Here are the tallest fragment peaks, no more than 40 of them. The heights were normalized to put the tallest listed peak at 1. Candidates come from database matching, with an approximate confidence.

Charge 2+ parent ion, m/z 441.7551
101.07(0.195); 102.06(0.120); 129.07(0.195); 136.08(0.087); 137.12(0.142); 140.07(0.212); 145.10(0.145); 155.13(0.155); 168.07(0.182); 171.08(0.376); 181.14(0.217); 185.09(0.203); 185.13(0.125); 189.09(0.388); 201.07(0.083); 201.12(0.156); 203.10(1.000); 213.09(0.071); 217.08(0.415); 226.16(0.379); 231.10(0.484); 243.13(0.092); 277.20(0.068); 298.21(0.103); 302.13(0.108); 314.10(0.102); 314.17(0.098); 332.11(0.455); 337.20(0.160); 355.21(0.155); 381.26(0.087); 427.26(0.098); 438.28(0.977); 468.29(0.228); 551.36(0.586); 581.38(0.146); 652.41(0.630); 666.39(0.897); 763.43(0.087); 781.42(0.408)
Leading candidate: TEALLEAK(+8.01) (secure)
Elemental formula: C32[13C]6H67N7[15N]2O14 | Theoretical neutral mass: 881.4949 Da | Explained intensity: 38% | Cleavages seen: 6 of 7 | Protein match: Golgin subfamily A member 4 (GOLGA4, Q13439) | Position in protein: 1224-1231 | Organism: Homo sapiens | Stretches of unproven order: T1-E2
Annotated peaks:
a2+ 203.10
y6+ 652.41
b2+ 231.10
y2+ 226.16
y4+ 468.29
y3-H2O+ 337.20
y1+ 155.13
y3+ 355.21
y5+ 581.38
y1-H2O+ 137.12
immonium E 102.06
b3+ 302.13
ALL internal 298.21
EAL internal 314.17
EALL internal 427.26
b2-H2O+ 213.09

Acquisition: Sample: Homo sapiens. Sample conditions: strain: HAP1; material: cells; dose: 5 µM; time: 4 hours; extract: diGly (ubiquitin remnant) peptide enrichment. The sample was digested using trypsin. Instrument: Q Exactive Plus; fragmentation: HCD.